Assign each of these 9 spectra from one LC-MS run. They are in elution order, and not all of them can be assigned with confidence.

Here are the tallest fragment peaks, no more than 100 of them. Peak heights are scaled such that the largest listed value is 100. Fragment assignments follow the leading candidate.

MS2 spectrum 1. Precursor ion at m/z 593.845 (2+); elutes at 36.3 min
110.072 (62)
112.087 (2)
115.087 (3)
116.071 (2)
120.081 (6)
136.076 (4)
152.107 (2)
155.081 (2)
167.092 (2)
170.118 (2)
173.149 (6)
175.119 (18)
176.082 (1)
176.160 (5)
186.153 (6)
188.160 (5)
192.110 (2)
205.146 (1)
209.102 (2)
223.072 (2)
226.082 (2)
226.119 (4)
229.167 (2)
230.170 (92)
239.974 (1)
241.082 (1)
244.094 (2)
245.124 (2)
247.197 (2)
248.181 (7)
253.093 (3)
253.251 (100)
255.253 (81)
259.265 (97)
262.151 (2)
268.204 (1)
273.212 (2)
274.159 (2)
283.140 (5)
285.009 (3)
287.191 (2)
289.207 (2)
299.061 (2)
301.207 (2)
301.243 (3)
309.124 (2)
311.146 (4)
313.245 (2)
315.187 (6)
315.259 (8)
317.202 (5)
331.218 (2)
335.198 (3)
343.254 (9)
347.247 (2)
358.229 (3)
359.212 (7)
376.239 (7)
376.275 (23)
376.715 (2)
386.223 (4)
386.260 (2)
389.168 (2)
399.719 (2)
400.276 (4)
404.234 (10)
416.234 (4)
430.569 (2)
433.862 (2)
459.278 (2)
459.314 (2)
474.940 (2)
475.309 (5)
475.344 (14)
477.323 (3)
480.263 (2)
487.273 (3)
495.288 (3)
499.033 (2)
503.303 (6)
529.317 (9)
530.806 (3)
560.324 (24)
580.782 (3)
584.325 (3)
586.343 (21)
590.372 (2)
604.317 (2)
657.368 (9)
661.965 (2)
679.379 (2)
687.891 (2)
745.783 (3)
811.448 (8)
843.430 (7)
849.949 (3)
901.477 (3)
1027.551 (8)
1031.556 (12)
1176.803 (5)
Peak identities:
m/z 175.119: y1 +R
m/z 262.151: y2 +S
m/z 657.368: y6
m/z 843.430: y8 +GE
m/z 343.254: b1 +[+229.1629]-L
m/z 400.276: b2 +G
m/z 529.317: b3 +E
m/z 586.343: b4 +G
m/z 811.448: b6 +PQ
m/z 245.124: y2-NH3
m/z 315.259: a1
m/z 112.087: Imm-R-NH3
m/z 230.170: whole tag
Leading candidate: [+229.1629]-LGEGPQISR selected as M+1
Posterior probability: 90%
Molecular formula: C48[13C]4H89N14[15N]O16 | Monoisotopic mass: 1184.6716 Da | Intensity explained: 22% | Protein: Uncharacterized protein (KIW84_050332, A0A9D4WLD1) | Species: Pisum sativum

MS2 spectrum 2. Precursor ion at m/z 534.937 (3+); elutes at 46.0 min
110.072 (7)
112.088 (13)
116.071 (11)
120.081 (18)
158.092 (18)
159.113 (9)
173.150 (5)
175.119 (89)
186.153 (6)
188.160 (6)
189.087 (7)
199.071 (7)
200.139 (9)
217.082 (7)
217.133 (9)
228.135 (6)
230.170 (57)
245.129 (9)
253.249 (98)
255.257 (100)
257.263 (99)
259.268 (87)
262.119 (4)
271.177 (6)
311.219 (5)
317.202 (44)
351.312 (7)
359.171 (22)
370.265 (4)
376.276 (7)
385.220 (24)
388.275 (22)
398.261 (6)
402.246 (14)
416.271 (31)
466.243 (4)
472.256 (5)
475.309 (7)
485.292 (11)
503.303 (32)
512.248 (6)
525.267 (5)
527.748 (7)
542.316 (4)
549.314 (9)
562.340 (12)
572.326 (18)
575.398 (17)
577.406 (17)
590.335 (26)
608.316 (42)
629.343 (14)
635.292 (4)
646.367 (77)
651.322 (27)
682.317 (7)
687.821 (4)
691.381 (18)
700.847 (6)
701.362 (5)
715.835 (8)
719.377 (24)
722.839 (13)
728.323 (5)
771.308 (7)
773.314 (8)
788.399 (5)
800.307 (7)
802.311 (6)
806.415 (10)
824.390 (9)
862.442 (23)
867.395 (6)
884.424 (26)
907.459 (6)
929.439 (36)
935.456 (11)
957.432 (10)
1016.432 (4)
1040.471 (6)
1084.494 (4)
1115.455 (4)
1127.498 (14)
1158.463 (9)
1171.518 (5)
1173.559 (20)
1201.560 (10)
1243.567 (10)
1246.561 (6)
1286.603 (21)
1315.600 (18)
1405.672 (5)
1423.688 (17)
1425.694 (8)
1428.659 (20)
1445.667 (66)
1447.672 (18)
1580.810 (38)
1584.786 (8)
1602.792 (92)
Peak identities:
m/z 175.119: y1 +R
m/z 402.246: y3 +NL
m/z 549.314: y4 +F
m/z 646.367: y5 +P
m/z 884.424: y7 +SE[+21.9819]
m/z 1286.603: y11
m/z 317.202: b1 +[+229.1629]-S
m/z 416.271: b2 +V
m/z 503.303: b3 +S
m/z 590.335: b4 +S
m/z 719.377: b5 +E
m/z 806.415: b6 +S
m/z 957.432: b7 +E[+21.9819]
m/z 1201.560: b9 +PF
m/z 1315.600: b10 +N
m/z 158.092: y1-NH3
m/z 271.177: y2-NH3
m/z 385.220: y3-NH3
m/z 629.343: y5-NH3
m/z 867.395: y7-NH3
m/z 635.292: y11-NH3++
m/z 398.261: b2-H2O
m/z 485.292: b3-H2O
m/z 572.326: b4-H2O
m/z 701.362: b5-H2O
m/z 788.399: b6-H2O
m/z 388.275: a2
m/z 475.309: a3
m/z 562.340: a4
m/z 691.381: a5
m/z 929.439: a7
m/z 1173.559: a9
m/z 1602.792: parent
m/z 359.171: PFN internal
m/z 472.256: PFNL internal
m/z 112.088: Imm-R-NH3
m/z 120.081: Imm-F
m/z 230.170: whole tag
Leading candidate: [+229.1629]-SVSSESEPFNLR and a sodium ion in place of a proton (+21.982 Da), position not fixed by the fragments
Posterior probability: 90%

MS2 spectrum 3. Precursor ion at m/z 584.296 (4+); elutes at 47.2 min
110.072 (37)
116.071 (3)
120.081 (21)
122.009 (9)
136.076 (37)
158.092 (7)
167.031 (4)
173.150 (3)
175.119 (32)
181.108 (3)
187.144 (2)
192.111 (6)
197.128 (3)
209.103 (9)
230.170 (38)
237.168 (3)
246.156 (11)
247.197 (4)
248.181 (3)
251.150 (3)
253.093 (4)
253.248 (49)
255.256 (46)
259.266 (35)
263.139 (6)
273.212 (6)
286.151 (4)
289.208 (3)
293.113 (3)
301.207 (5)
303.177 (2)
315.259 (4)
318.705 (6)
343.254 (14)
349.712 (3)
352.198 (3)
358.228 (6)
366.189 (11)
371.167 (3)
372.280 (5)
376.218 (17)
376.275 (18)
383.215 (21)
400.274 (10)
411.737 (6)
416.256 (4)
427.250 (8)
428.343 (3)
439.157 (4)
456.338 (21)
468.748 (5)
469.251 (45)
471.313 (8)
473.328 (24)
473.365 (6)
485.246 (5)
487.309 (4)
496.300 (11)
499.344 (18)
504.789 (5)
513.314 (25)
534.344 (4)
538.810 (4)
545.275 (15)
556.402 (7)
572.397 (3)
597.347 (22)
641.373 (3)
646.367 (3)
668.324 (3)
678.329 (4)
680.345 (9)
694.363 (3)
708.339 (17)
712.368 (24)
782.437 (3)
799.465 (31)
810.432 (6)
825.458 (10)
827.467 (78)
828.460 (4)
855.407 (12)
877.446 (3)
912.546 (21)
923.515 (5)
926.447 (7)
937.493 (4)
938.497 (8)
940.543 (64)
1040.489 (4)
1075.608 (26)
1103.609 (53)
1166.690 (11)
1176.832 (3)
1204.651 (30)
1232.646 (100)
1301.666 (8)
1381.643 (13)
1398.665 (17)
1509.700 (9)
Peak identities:
m/z 175.119: y1 +R
m/z 246.156: y2 +A
m/z 383.215: y3 +H
m/z 192.111: y3++
m/z 496.300: y4 +I
m/z 597.347: y5 +T
m/z 712.368: y6 +D
m/z 825.458: y7 +L
m/z 349.712: b4++
m/z 940.543: b6 +EL
m/z 1103.609: b7 +Y
m/z 1232.646: b8 +E
m/z 1381.643: b9 +C[+45.9877]
m/z 1509.700: b10 +Q
m/z 158.092: y1-NH3
m/z 366.189: y3-NH3
m/z 694.363: y6-H2O
m/z 468.748: y8-NH3++
m/z 810.432: b5-NH3
m/z 923.515: b6-NH3
m/z 912.546: a6
m/z 1075.608: a7
m/z 1204.651: a8
m/z 181.108: HA-CO internal
m/z 209.103: HA internal
m/z 251.150: IH internal
m/z 293.113: YE internal
m/z 352.198: TIH internal
m/z 110.072: Imm-H
m/z 136.076: Imm-Y
m/z 230.170: whole tag
Leading candidate: [+229.1629]-RQPSELYEC[+45.9877]QLDTIHAR
Posterior probability: 90%

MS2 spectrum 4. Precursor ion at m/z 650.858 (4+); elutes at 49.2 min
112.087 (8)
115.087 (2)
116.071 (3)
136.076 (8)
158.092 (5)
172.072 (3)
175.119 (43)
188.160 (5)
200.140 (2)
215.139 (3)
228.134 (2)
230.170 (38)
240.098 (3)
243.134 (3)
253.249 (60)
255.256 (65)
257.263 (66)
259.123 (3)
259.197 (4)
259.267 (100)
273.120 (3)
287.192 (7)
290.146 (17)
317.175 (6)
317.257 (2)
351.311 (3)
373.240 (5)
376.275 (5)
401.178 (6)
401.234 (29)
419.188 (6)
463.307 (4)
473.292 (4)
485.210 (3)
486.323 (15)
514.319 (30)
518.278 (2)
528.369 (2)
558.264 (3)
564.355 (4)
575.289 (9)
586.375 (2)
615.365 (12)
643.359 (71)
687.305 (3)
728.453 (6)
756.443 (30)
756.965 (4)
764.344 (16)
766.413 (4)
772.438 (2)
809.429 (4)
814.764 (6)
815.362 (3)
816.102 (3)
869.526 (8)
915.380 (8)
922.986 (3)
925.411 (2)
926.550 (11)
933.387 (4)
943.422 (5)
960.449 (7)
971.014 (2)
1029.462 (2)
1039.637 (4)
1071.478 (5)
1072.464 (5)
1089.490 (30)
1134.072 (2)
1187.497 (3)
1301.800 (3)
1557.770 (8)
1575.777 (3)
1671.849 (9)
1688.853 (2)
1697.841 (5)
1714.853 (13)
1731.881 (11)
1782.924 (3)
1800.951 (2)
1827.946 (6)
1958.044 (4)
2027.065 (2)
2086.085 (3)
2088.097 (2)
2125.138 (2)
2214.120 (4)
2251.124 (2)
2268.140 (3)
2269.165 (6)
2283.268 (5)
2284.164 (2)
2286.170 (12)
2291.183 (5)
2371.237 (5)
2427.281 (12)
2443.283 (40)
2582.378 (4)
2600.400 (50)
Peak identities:
m/z 175.119: y1 +R
m/z 290.146: y2 +D
m/z 419.188: y3 +E
m/z 575.289: y4 +R
m/z 960.449: y7 +QQE
m/z 1089.490: y8 +E
m/z 1731.881: y12
m/z 922.986: y13++ +L
m/z 1958.044: y14 +L
m/z 287.192: b1 +[+229.1629]-G
m/z 401.234: b2 +N
m/z 514.319: b3 +L
m/z 643.359: b4 +E
m/z 756.443: b5 +L
m/z 869.526: b6 +L
m/z 926.550: b7 +G
m/z 1039.637: b8 +L
m/z 809.429: b17+++
m/z 158.092: y1-NH3
m/z 273.120: y2-NH3
m/z 401.178: y3-H2O
m/z 558.264: y4-NH3
m/z 687.305: y5-NH3
m/z 815.362: y6-NH3
m/z 943.422: y7-NH3
m/z 1071.478: y8-H2O
m/z 1072.464: y8-NH3
m/z 1187.497: y9-NH3
m/z 1714.853: y12-NH3
m/z 1827.946: y13-NH3
m/z 971.014: y14-NH3++
m/z 259.197: a1
m/z 373.240: a2
m/z 486.323: a3
m/z 615.365: a4
m/z 728.453: a5
m/z 2600.400: parent
m/z 528.369: GLK[+229.1629] internal
m/z 586.375: LK[+229.1629]N[+0.9840] internal
m/z 112.087: Imm-R-NH3
m/z 230.170: whole tag
Leading candidate: [+229.1629]-GNLELLGLK[+229.1629]N[+0.9840]EQQEREDR
Posterior probability: 99%
Molecular formula: C104[13C]8H188N30[15N]2O38 | Monoisotopic mass: 2599.3971 Da | Intensity explained: 48%

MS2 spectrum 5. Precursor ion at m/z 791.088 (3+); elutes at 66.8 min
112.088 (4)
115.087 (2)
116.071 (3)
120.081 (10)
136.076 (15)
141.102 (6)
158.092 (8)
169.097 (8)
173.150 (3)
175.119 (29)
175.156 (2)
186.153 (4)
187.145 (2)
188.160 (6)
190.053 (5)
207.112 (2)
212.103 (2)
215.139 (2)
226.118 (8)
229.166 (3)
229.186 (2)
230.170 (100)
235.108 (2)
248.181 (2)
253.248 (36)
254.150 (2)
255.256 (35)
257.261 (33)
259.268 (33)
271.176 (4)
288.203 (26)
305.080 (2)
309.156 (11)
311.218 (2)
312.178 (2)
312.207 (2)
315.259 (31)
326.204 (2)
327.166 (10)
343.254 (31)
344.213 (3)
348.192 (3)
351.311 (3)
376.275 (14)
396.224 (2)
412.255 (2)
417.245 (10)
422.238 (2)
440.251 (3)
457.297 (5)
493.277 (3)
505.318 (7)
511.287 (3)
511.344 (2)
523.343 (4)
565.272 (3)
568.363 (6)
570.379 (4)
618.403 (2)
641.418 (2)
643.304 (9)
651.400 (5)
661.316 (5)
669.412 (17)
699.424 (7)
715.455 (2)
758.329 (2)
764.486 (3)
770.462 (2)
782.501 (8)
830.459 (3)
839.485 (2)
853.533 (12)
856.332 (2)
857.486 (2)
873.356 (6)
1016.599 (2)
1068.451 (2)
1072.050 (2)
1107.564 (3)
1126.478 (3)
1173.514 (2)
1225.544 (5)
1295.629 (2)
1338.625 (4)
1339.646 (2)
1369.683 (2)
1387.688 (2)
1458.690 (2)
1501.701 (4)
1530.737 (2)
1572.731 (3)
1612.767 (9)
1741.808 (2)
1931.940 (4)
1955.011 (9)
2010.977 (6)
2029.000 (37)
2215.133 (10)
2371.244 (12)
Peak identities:
m/z 175.119: y1 +R
m/z 288.203: y2 +L
m/z 417.245: y3 +E
m/z 661.316: y5 +ED
m/z 758.329: y6 +D[-18.0106]
m/z 873.356: y7 +D
m/z 1931.940: y17
m/z 2029.000: y18 +P
m/z 343.254: b1 +[+229.1629]-L
m/z 511.344: b3 +PA
m/z 568.363: b4 +G
m/z 669.412: b5 +T
m/z 782.501: b6 +I
m/z 853.533: b7 +A
m/z 1016.599: b8 +Y
m/z 1955.011: b16
m/z 158.092: y1-NH3
m/z 271.176: y2-NH3
m/z 643.304: y5-H2O
m/z 856.332: y7-NH3
m/z 1126.478: y9-NH3
m/z 1225.544: y10-NH3
m/z 1338.625: y11-NH3
m/z 1501.701: y12-NH3
m/z 1572.731: y13-NH3
m/z 2010.977: y18-H2O
m/z 651.400: b5-H2O
m/z 764.486: b6-H2O
m/z 315.259: a1
m/z 641.418: a5
m/z 2371.244: parent
m/z 226.118: PAG internal
m/z 327.166: PAGT internal
m/z 348.192: IAY internal
m/z 440.251: PAGTI internal
m/z 511.287: PAGTIA internal
m/z 112.088: Imm-R-NH3
m/z 136.076: Imm-Y
m/z 230.170: whole tag
Leading candidate: [+229.1629]-LPAGTIAYLVNRDD[-18.0106]EDELR
Posterior probability: 65%
Not ruled out: [+229.1629]-LPAGTIAYLVNRD[-18.0106]DEDELR - 15%; none of these - 20%
Same sequence; the site is what is uncertain.

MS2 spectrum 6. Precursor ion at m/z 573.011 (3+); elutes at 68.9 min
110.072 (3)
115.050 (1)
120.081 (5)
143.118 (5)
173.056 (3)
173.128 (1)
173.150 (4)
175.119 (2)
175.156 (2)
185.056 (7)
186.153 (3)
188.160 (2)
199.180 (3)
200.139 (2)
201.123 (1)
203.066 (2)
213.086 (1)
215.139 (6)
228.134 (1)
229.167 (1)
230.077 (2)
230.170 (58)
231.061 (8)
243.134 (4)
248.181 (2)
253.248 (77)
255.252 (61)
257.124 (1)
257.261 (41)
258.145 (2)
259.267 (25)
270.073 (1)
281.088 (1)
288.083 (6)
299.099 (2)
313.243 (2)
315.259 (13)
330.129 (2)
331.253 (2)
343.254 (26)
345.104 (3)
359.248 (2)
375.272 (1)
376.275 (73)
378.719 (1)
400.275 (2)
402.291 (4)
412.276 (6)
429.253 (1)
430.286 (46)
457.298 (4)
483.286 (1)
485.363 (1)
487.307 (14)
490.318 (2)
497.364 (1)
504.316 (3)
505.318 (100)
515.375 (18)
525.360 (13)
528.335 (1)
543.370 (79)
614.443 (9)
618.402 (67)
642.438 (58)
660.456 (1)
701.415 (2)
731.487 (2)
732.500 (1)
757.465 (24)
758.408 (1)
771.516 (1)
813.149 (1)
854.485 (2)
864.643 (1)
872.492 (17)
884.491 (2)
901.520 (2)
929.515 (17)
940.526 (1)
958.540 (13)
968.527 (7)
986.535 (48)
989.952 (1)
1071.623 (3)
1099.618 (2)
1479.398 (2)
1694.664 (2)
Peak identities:
m/z 376.275: y1 +K[+229.1629]
m/z 505.318: y2 +E
m/z 618.402: y3 +I
m/z 731.487: y4 +I
m/z 343.254: b1 +[+229.1629]-L
m/z 430.286: b2 +S
m/z 543.370: b3 +L
m/z 642.438: b4 +V
m/z 757.465: b5 +N[+0.9840]
m/z 872.492: b6 +D
m/z 929.515: b7 +G
m/z 986.535: b8 +G
m/z 1099.618: b9 +I
m/z 359.248: y1-NH3
m/z 487.307: y2-H2O
m/z 412.276: b2-H2O
m/z 525.360: b3-H2O
m/z 854.485: b6-H2O
m/z 968.527: b8-H2O
m/z 315.259: a1
m/z 402.291: a2
m/z 515.375: a3
m/z 614.443: a4
m/z 901.520: a7
m/z 958.540: a8
m/z 1071.623: a9
m/z 115.050: GG internal
m/z 173.056: DG internal
m/z 173.128: SL-CO internal
m/z 201.123: SL internal
m/z 203.066: N[+0.9840]D-CO internal
m/z 215.139: IE-CO internal
m/z 228.134: GGI internal
m/z 230.077: DGG internal
m/z 231.061: N[+0.9840]D internal
m/z 243.134: IE internal
m/z 288.083: N[+0.9840]DG internal
m/z 330.129: VN[+0.9840]D internal
m/z 345.104: N[+0.9840]DGG internal
m/z 230.170: whole tag
Leading candidate: [+229.1629]-LSLVN[+0.9840]DGGIIEK[+229.1629]
Posterior probability: 99%
Molecular formula: C71[13C]8H135N15[15N]2O24 | Monoisotopic mass: 1716.0075 Da | Intensity explained: 72%

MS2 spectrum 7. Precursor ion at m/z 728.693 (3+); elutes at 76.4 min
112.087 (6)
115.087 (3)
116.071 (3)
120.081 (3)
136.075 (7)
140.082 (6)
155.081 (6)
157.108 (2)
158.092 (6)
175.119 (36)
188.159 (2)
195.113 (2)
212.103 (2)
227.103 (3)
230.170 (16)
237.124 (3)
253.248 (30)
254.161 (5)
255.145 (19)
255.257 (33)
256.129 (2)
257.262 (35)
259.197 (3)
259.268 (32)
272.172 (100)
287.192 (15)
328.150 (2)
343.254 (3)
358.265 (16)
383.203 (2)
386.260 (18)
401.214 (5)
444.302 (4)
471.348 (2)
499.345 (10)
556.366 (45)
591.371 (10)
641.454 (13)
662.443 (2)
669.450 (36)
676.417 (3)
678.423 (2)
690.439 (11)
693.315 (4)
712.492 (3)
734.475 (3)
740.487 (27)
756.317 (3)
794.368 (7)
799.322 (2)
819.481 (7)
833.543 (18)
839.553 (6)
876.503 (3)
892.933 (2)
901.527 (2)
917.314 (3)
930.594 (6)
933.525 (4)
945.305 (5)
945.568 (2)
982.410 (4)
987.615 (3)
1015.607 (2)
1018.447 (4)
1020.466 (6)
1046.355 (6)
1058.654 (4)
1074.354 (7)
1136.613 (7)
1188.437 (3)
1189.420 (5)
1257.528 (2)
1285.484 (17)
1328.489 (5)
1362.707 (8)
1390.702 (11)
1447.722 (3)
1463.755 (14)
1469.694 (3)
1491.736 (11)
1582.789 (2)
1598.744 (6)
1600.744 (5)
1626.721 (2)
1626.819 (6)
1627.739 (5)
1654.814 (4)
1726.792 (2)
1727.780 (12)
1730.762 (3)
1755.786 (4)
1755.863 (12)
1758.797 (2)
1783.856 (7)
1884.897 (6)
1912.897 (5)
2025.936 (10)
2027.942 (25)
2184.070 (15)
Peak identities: none
Leading candidate: not identified

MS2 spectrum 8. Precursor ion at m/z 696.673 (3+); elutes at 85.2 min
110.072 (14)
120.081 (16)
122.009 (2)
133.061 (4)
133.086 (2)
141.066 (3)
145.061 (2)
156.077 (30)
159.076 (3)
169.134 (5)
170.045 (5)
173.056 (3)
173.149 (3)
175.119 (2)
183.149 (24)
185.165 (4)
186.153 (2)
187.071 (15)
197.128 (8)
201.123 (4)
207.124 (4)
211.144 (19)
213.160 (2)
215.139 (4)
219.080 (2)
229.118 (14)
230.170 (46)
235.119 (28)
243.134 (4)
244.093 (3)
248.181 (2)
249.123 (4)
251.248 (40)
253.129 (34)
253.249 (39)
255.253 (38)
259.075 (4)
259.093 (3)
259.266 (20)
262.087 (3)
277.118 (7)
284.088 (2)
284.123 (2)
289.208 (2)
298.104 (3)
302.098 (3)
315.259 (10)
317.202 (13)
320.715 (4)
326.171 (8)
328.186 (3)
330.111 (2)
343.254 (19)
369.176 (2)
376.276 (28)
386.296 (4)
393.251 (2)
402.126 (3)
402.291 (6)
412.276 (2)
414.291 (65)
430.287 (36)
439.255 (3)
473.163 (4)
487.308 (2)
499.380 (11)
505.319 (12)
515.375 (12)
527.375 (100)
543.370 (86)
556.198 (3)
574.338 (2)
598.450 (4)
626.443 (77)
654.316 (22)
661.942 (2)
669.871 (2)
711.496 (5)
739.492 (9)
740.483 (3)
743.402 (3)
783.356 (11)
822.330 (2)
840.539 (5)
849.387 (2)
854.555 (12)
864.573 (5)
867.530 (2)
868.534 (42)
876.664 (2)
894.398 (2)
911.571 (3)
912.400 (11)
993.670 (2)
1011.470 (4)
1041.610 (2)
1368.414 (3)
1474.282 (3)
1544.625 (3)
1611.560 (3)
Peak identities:
m/z 156.077: y1 +H
m/z 253.129: y2 +P
m/z 402.126: y3 +C[+45.9877]
m/z 473.163: y4 +A
m/z 343.254: b1 +[+229.1629]-I
m/z 414.291: b2 +A
m/z 527.375: b3 +L
m/z 626.443: b4 +V
m/z 854.555: b6 +ID
m/z 911.571: b7 +G
m/z 235.119: y2-H2O
m/z 556.198: y5-CH4SO
m/z 315.259: a1
m/z 386.296: a2
m/z 499.380: a3
m/z 598.450: a4
m/z 244.093: GEG internal
m/z 284.088: DGE-H2O internal
m/z 302.098: DGE internal
m/z 328.186: VID internal
m/z 110.072: Imm-H
m/z 230.170: whole tag
Leading candidate: [+229.1629]-IALVIDGEGELEM[+15.9949]AC[+45.9877]PH
Posterior probability: 90%
Protein: p54 protein (p54, O49927) | Species: Pisum sativum

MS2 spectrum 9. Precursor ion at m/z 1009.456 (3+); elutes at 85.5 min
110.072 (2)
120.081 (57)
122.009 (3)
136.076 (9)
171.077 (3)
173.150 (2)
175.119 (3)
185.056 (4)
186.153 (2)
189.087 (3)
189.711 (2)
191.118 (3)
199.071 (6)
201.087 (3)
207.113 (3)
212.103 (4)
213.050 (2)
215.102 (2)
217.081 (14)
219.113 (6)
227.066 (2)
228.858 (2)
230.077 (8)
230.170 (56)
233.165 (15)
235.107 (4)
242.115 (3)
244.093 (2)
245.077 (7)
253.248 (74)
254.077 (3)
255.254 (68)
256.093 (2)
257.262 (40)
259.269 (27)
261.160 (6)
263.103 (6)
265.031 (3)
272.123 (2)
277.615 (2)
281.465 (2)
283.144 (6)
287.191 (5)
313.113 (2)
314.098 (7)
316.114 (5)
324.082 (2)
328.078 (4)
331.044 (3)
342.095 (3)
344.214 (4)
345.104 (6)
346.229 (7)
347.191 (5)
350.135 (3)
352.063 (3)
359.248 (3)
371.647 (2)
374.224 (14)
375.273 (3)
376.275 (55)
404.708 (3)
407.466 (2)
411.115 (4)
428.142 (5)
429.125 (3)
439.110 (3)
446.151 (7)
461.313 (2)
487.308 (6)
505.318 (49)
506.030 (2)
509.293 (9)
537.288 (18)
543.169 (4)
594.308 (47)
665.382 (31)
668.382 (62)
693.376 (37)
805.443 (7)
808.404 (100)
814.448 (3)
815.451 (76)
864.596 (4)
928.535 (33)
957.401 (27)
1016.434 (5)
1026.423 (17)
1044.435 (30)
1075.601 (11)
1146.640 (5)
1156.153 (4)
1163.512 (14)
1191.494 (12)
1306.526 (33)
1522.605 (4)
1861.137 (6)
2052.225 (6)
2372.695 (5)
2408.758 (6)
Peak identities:
m/z 376.275: y1 +K[+229.1629]
m/z 505.318: y2 +E
m/z 668.382: y3 +Y
m/z 815.451: y4 +F
m/z 928.535: y5 +I
m/z 1075.601: y6 +F
m/z 1146.640: y7 +A
m/z 287.191: b1 +[+229.1629]-G
m/z 374.224: b2 +S
m/z 537.288: b3 +Y
m/z 594.308: b4 +G
m/z 693.376: b5 +V
m/z 808.404: b6 +D
m/z 957.401: b7 +C[+45.9877]
m/z 1044.435: b8 +S
m/z 1191.494: b9 +F
m/z 1306.526: b10 +D
m/z 1522.605: b12 +TD
m/z 359.248: y1-NH3
m/z 487.308: y2-H2O
m/z 1026.423: b8-H2O
m/z 346.229: a2
m/z 509.293: a3
m/z 665.382: a5
m/z 1016.434: a8
m/z 1163.512: a9
m/z 189.087: DT-CO internal
m/z 191.118: AF-CO internal
m/z 199.071: DT-H2O internal
m/z 201.087: EA internal
m/z 207.113: SF-CO internal
m/z 215.102: VD internal
m/z 217.081: DT internal
m/z 219.113: AF internal
m/z 227.066: DE-H2O internal
m/z 230.077: DN internal
m/z 233.165: FI-CO internal
m/z 235.107: SF internal
m/z 245.077: DE internal
m/z 261.160: FI internal
m/z 263.103: FD internal
m/z 265.031: DC[+45.9877] internal
m/z 272.123: GVD internal
m/z 316.114: DEA internal
m/z 345.104: DND internal
m/z 350.135: SFD internal
m/z 352.063: DC[+45.9877]S internal
m/z 446.151: DTDN internal
m/z 120.081: Imm-F
m/z 136.076: Imm-Y
m/z 230.170: whole tag
Leading candidate: [+229.1629]-GSYGVDC[+45.9877]SFDTDNDEAFIFYEK[+229.1629]
Posterior probability: 90%
Protein: Albumin-2 (P08688) | Species: Pisum sativum

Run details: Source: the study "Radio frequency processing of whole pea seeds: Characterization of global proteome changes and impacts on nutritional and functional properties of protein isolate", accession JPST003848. The sample under study is from Lathyrus oleraceus subsp. oleraceus. The sample: material: seed protein isolate. Digestion protease: trypsin. Spectrometer: Q Exactive.